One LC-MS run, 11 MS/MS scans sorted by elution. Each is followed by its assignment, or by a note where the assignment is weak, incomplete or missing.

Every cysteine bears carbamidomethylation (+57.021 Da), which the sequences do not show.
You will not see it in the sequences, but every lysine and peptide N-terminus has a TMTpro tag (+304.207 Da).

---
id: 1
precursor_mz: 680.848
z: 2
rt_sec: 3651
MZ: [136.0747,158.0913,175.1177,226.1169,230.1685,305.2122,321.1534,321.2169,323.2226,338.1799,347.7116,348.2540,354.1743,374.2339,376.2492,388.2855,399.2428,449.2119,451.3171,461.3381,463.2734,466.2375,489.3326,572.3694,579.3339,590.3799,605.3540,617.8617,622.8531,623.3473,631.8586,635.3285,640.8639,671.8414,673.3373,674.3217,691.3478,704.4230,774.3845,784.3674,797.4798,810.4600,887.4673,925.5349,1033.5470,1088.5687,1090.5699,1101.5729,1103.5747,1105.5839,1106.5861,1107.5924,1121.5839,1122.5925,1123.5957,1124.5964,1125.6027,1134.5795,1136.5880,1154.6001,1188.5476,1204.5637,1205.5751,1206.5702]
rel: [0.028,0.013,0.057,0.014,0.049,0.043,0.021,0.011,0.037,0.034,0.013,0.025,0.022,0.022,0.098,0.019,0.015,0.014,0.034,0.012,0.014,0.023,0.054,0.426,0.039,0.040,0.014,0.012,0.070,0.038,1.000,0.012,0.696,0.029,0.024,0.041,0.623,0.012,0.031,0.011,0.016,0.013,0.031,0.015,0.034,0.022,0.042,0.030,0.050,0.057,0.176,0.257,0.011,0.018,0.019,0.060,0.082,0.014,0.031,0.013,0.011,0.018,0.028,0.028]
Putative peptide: ALT[Phospho]PQQYR
P(correct): 0.99
Fragment ions: 136.0747 Imm-Y, 158.0913 y1-17, 175.1177 y1, 226.1169 int(PQ), 305.2122 tag ion, 321.1534 y2-17, 338.1799 y2, 348.2540 a1, 354.1743 int(PQQ), 376.2492 b1, 449.2119 y3-17, 461.3381 a2, 466.2375 y3, 489.3326 b2, 572.3694 b3-98, 631.8586 p-98(2+), 671.8414 p-18(2+), 674.3217 y5-17, 691.3478 y5, 774.3845 y6-98, 797.4798 b5-98, 887.4673 y7-98, 925.5349 b6-98

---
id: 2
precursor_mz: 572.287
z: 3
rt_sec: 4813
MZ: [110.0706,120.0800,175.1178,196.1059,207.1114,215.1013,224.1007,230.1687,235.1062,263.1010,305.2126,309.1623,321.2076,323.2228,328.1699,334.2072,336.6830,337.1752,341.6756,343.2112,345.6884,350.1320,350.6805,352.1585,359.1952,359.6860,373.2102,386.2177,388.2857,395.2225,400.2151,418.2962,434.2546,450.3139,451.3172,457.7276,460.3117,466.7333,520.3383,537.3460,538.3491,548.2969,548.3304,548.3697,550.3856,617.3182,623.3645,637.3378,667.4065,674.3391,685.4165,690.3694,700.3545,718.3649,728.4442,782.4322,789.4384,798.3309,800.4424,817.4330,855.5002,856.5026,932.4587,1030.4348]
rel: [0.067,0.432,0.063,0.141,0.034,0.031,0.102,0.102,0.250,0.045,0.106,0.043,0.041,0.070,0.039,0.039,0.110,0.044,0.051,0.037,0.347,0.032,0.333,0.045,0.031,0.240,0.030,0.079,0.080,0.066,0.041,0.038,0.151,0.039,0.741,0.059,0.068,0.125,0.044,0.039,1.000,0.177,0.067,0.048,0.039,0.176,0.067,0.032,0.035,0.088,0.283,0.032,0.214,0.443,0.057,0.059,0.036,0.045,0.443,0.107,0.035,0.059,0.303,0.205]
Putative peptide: ENS[Phospho]TVDFSK
P(correct): 0.98
Fragment ions: 120.0800 Imm-F, 207.1114 int(FS-28), 215.1013 int(VD), 235.1062 int(FS), 263.1010 int(DF), 305.2126 tag ion, 334.2072 y3-18(2+), 343.2112 y3(2+), 350.1320 int(DFS), 434.2546 b1, 451.3172 y1, 520.3383 y2-18, 538.3491 y2, 548.2969 b2, 617.3182 b3-98, 667.4065 y3-18, 685.4165 y3, 718.3649 b4-98, 782.4322 y4-18, 798.3309 b4-18, 800.4424 y4, 817.4330 b5-98, 932.4587 b6-98, 1030.4348 b6

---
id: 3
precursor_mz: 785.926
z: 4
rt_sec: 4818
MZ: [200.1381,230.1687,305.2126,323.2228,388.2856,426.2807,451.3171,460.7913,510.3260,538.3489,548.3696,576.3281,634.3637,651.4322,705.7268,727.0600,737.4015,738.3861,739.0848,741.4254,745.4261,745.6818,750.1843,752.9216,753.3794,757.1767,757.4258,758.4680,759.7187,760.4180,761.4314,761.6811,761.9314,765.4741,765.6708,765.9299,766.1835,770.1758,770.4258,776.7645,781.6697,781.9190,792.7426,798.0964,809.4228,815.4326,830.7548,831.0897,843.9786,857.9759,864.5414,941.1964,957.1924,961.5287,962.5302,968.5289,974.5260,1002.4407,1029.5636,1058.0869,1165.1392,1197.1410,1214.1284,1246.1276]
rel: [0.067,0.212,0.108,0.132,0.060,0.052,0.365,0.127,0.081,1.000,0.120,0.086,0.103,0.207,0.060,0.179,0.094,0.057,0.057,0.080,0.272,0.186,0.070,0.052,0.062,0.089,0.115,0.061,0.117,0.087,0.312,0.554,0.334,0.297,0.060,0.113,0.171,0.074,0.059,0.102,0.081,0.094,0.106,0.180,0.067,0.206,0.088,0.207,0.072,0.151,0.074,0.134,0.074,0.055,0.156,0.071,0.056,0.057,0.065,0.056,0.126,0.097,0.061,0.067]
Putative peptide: KNS[Phospho]VSINRPAM[Oxidation]SASEVNISK
P(correct): 0.85
Fragment ions: 305.2126 tag ion, 426.2807 b2(2+), 451.3171 y1, 460.7913 b3-98(2+), 510.3260 b4-98(2+), 538.3489 y2, 576.3281 y8(2+), 651.4322 y3, 759.7187 b15(3+), 761.4314 p-98(4+), 761.6811 p-98(4+) 13C, 761.9314 p-98(4+) 13C2, 765.4741 y4, 781.6697 p-17(4+), 781.9190 p-17(4+) 13C, 792.7426 b16(3+), 830.7548 b17(3+), 831.0897 b17(3+) 13C, 864.5414 y5

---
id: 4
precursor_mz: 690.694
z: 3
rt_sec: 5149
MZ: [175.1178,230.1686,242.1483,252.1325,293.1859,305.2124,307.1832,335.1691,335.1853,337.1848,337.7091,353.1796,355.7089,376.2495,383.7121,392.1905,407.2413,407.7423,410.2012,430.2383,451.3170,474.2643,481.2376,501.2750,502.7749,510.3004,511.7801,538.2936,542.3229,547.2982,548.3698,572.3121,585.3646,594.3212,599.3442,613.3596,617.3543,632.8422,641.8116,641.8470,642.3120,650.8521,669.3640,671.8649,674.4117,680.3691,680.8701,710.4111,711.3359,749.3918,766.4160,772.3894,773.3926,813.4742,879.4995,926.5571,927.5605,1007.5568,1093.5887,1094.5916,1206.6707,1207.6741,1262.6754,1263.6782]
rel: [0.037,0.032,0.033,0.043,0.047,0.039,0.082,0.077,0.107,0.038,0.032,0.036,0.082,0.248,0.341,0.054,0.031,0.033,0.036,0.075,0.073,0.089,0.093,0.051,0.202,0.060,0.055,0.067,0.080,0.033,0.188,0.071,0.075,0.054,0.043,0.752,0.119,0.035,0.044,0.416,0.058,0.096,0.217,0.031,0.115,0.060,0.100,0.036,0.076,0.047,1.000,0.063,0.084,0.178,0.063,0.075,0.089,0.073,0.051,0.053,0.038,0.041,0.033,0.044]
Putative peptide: APS[Phospho]APPGTGALPPAAPTGR
P(correct): 0.98
Fragment ions: 175.1178 y1, 242.1483 int(GAL), 252.1325 int(PPG), 305.2124 tag ion, 335.1853 y7(2+), 337.1848 int(PPAA), 353.1796 int(PPGT), 376.2495 b1, 383.7121 y8(2+), 410.2012 int(PPGTG), 430.2383 y4, 481.2376 int(PPGTGA), 501.2750 y5, 542.3229 b3-98, 572.3121 y6, 613.3596 b4-98, 669.3640 y7, 680.3691 y15(2+), 710.4111 b5-98, 711.3359 b4, 749.3918 y8-17, 766.4160 y8, 879.4995 y9, 1007.5568 y11, 1093.5887 b10-98, 1094.5916 b10-98 13C, 1206.6707 b11-98, 1207.6741 b11-98 13C, 1262.6754 y14, 1263.6782 y14 13C

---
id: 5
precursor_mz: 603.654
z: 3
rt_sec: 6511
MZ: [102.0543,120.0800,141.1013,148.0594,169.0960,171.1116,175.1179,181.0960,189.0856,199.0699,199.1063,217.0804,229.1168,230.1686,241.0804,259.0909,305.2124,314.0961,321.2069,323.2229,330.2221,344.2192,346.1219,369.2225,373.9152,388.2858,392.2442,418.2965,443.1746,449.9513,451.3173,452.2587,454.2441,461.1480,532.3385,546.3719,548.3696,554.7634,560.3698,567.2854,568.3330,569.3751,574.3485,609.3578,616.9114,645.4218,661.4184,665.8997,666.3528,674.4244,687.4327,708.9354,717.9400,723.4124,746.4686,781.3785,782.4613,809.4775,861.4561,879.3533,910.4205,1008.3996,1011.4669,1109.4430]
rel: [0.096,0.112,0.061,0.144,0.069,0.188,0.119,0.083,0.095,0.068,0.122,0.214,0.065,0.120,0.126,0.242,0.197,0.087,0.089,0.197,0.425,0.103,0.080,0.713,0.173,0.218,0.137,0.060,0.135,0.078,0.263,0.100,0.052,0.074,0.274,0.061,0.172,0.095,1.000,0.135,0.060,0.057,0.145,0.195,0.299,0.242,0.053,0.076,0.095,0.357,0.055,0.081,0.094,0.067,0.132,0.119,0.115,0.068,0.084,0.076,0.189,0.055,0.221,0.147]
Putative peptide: SIS[Phospho]LKLDSEE
P(correct): 0.90
Fragment ions: 102.0543 Imm-E, 148.0594 y1, 259.0909 y2-18, 305.2124 tag ion, 346.1219 y3-18, 392.2442 b1, 461.1480 y4-18, 560.3698 b5-98(2+), 574.3485 b3-98, 609.3578 b5(2+), 616.9114 b6-98(2+), 661.4184 int(KLD), 665.8997 b6(2+), 674.4244 b7-98(2+), 687.4327 b4-98, 717.9400 b8-98(2+), 723.4124 b7(2+), 782.4613 b9-98(2+)

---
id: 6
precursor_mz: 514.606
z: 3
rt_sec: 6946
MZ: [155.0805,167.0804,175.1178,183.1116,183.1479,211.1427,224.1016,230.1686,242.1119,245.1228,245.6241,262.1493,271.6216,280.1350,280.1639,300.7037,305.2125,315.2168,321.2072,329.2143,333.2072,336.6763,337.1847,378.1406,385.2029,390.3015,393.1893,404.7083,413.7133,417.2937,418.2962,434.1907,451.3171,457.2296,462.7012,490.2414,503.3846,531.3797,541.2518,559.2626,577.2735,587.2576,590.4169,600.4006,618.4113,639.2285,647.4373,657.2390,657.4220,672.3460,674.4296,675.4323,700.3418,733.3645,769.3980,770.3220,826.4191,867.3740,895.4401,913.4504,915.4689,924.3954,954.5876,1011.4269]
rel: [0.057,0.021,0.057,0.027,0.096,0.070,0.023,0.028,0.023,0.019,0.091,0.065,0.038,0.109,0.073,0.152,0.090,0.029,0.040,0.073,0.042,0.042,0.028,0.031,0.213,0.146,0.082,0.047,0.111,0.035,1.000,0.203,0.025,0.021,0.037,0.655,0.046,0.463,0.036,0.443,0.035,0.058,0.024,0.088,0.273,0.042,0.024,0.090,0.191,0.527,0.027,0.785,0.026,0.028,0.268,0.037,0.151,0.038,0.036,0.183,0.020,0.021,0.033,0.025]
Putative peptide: LISGPLS[Phospho]PMSR
P(correct): 0.99
Fragment ions: 155.0805 int(GP), 175.1178 y1, 183.1479 int(PL-28), 211.1427 int(PL), 224.1016 int(SGP-18), 242.1119 int(SGP), 245.1228 y2-17, 245.6241 y4(2+), 262.1493 y2, 280.1350 y5-98(2+), 305.2125 tag ion, 336.6763 y6-98(2+), 378.1406 int(PLS[Phospho]), 385.2029 y7-98(2+), 390.3015 a1, 393.1893 y3, 413.7133 y8-98(2+), 418.2962 b1, 434.1907 y7(2+), 457.2296 y9-98(2+), 462.7012 y8(2+), 490.2414 y4, 503.3846 a2, 531.3797 b2, 559.2626 y5-98, 590.4169 a3, 600.4006 b3-18, 618.4113 b3, 639.2285 y5-18, 647.4373 a4, 657.2390 y5, 657.4220 b4-18, 672.3460 y6-98, 675.4323 b4, 769.3980 y7-98, 770.3220 y6, 826.4191 y8-98, 867.3740 y7, 913.4504 y9-98, 924.3954 y8, 954.5876 b7-98, 1011.4269 y9

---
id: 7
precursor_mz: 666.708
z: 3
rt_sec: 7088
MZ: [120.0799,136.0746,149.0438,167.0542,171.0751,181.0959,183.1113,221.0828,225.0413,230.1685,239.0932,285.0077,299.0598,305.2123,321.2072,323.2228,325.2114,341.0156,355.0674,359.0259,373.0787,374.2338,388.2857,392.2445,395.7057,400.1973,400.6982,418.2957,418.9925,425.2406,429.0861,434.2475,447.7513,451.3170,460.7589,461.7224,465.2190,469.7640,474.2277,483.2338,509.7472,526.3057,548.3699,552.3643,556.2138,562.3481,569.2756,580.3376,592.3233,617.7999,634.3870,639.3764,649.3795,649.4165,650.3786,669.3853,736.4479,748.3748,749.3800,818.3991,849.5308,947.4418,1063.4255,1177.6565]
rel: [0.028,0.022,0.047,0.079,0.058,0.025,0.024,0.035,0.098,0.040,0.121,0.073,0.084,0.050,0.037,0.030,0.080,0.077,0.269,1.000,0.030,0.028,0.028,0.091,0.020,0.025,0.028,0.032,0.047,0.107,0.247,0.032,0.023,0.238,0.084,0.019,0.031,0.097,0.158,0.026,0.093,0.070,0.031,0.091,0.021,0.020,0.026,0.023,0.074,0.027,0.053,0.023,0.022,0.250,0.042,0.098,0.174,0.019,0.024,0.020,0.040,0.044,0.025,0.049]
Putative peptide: SPPT[Phospho]PTALLSPTK
P(correct): 0.90
Fragment ions: 305.2123 tag ion, 325.2114 y3(2+), 392.2445 b1, 451.3170 y1, 552.3643 y2, 649.4165 y3, 669.3853 b4-98, 736.4479 y4, 849.5308 y5, 947.4418 b6-18

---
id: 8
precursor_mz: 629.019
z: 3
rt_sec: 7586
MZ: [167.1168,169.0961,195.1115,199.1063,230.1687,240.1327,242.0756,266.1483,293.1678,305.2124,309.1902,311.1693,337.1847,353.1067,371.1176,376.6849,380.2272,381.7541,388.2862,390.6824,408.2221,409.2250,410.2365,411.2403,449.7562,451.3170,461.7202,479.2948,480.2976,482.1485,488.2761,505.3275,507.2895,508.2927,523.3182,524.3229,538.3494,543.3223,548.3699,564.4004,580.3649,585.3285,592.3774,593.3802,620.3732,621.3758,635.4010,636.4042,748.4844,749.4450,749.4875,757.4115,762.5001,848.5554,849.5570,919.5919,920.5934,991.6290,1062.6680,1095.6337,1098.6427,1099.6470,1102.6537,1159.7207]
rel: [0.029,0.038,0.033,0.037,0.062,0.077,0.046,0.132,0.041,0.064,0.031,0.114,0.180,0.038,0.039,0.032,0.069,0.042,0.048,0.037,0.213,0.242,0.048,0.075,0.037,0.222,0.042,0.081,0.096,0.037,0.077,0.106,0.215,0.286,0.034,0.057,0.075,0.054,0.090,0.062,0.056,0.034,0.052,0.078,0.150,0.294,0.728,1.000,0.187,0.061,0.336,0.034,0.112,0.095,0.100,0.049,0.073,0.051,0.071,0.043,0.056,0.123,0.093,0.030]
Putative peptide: NS[Phospho]PPPFVPTLK
P(correct): 0.75
Fragment ions: 305.2124 tag ion, 381.7541 y4(2+), 451.3170 y1, 488.2761 b2-98, 564.4004 y2, 585.3285 b3-98, 762.5001 y4, 991.6290 y6-17

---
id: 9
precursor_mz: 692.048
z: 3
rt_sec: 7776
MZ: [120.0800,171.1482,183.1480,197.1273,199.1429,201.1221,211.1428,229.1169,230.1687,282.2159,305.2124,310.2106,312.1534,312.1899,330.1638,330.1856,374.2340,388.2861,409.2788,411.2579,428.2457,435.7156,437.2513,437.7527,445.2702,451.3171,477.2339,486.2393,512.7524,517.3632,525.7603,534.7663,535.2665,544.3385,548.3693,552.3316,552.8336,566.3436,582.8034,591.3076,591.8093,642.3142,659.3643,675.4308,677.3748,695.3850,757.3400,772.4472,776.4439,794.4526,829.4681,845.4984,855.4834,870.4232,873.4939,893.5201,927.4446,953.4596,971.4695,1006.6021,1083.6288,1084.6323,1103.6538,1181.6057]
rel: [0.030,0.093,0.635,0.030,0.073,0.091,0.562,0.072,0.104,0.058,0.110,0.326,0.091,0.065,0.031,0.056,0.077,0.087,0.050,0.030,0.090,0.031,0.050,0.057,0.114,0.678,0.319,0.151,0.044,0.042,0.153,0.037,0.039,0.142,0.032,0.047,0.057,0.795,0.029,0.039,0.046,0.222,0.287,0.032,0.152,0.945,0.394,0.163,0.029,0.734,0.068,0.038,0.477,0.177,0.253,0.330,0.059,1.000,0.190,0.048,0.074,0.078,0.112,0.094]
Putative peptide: S[Phospho]AVDLTPIVVEDK
P(correct): 0.98
Fragment ions: 171.1482 int(VV-28), 183.1480 int(PI-28), 199.1429 int(VV), 201.1221 int(DL-28), 211.1428 int(PI), 229.1169 int(DL), 305.2124 tag ion, 310.2106 int(PIV), 312.1534 int(DLT-18), 312.1899 int(LTP), 330.1638 int(DLT), 409.2788 int(PIVV), 411.2579 int(TPIV), 445.2702 b2-98, 451.3171 y1, 544.3385 b3-98, 552.3316 y7(2+), 552.8336 y7(2+) 13C, 566.3436 y2, 642.3142 b3, 659.3643 b4-98, 677.3748 y3-18, 695.3850 y3, 757.3400 b4, 772.4472 b5-98, 776.4439 y4-18, 794.4526 y4, 870.4232 b5, 873.4939 b6-98, 893.5201 y5, 953.4596 b6-18, 971.4695 b6, 1006.6021 y6, 1083.6288 b8-98, 1084.6323 b8-98 13C, 1103.6538 y7, 1181.6057 b8

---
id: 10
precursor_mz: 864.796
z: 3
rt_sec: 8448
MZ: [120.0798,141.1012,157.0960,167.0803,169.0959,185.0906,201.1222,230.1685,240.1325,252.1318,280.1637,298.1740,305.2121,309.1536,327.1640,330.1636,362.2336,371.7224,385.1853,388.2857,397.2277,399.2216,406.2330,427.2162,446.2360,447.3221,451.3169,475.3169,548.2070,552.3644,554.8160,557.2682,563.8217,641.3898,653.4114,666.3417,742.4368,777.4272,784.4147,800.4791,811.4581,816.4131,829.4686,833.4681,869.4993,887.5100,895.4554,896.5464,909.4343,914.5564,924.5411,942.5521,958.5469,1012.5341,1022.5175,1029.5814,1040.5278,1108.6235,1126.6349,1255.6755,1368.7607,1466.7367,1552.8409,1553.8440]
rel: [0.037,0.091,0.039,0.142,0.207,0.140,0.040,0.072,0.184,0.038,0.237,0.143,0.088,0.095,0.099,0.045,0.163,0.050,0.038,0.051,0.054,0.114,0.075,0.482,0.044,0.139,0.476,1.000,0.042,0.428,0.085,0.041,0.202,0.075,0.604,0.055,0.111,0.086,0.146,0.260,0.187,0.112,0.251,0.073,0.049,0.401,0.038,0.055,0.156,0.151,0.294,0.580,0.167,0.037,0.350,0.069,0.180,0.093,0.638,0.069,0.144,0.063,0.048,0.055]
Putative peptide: GIPS[Phospho]TSIPSLEPAASFTTK
P(correct): 0.85
Lower-ranked matches: GIPST[Phospho]SIPSLEPAASFTTK [0.10]
Fragment ions, taking the likeliest candidate: 120.0798 Imm-F, 141.1012 int(PA-28), 157.0960 int(PS-28), 167.0803 int(PS-18), 169.0959 int(PA), 185.0906 int(PS), 201.1222 int(SI), 240.1325 int(PAA), 280.1637 int(SIP-18), 298.1740 int(SIP), 305.2121 tag ion, 327.1640 int(PAAS), 330.1636 int(SLE), 362.2336 b1, 399.2216 int(TSIP), 427.2162 int(PSLE), 447.3221 a2, 451.3169 y1, 475.3169 b2, 552.3644 y2, 554.8160 y8-18(2+), 563.8217 y8(2+), 641.3898 b4-98, 653.4114 y3, 742.4368 b5-98, 800.4791 y4, 829.4686 b6-98, 833.4681 y13(2+), 869.4993 y5-18, 887.5100 y5, 909.4343 b6-18, 942.5521 b7-98, 958.5469 y6, 1012.5341 a7, 1022.5175 b7-18, 1029.5814 y7, 1040.5278 b7, 1108.6235 y8-18, 1126.6349 y8, 1255.6755 y9, 1368.7607 y10, 1466.7367 b11, 1552.8409 y12, 1553.8440 y12 13C

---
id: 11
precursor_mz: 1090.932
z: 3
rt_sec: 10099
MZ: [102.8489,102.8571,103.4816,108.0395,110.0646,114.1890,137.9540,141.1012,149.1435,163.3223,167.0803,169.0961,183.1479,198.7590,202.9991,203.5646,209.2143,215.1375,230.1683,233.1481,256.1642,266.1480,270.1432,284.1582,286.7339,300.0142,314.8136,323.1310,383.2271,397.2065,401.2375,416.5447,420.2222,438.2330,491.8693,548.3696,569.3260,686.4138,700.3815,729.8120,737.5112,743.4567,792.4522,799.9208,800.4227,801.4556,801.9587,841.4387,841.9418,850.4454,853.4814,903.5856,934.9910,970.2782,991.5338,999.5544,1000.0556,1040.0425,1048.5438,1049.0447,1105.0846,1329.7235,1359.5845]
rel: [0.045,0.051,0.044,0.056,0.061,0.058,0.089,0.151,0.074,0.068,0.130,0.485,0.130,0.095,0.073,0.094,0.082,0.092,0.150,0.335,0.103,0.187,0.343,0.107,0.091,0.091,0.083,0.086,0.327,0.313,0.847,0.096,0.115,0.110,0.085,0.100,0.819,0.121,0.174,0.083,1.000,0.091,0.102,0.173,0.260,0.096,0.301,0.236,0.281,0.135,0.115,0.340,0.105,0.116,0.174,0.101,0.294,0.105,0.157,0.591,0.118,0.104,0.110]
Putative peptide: KPS[Phospho]PTQAAETPALDLPLPSVPAPATL
P(correct): 0.80
Lower-ranked matches: KPSPT[Phospho]QAAETPALDLPLPSVPAPATL [0.05]
Fragment ions, taking the likeliest candidate: 141.1012 int(PA-28), 169.0961 int(PA), 215.1375 y2-18, 233.1481 y2, 266.1480 int(PAP), 270.1432 int(TPA), 284.1582 int(PSV), 383.2271 y4-18, 397.2065 int(PALD), 401.2375 y4, 438.2330 int(PAPAT), 569.3260 y6, 686.4138 b8-98(2+), 737.5112 b1, 799.9208 b9(2+), 800.4227 b9(2+) 13C, 801.4556 b10-98(2+), 841.4387 b10-18(2+), 841.9418 b10-18(2+) 13C, 850.4454 b10(2+), 903.5856 b3-98, 999.5544 b14-98(2+), 1048.5438 b14(2+), 1105.0846 b15(2+)

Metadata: Phosphoproteomics runs (pSer/pThr/pTyr) of TMT-labelled multiplexed samples, acquired in several TMT batches, each fractionated before LC-MS. Conditions of this sample: fraction: 6. Proteins were subjected to digestion with trypsin. Precursors were fragmented using HCD.